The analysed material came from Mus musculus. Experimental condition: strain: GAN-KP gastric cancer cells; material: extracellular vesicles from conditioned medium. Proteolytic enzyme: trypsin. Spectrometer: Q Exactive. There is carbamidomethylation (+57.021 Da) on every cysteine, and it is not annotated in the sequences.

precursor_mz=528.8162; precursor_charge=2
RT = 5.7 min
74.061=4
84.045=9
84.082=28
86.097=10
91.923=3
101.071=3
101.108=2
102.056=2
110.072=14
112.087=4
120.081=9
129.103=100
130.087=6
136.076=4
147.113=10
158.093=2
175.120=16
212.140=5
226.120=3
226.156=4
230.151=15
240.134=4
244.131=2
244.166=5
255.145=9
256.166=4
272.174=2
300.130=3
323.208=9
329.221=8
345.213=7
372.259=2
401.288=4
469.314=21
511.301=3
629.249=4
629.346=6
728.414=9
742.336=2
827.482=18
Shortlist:
1. TKVVCPPKK	confident
Modifications: only the fixed ones | Precursor error: +1.6 ppm | Intensity explained: 65% | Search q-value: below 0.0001 | Protein: Cation-independent mannose-6-phosphate receptor (Igf2r, Q07113) | Taxon: Mus musculus | Stretches of unproven order: T1-K2, P7-K8
Explained peaks: y1 (147.113); y3 (372.259); y4 (469.314); y5 (629.346); y6 (728.414); y7 (827.482); b2 (230.151); b3 (329.221); y1-18 (129.103); y1-17 (130.087); b2-18 (212.140); a1 (74.061); internal PPK (323.208); imm. K-17 (84.082); imm. K (101.108)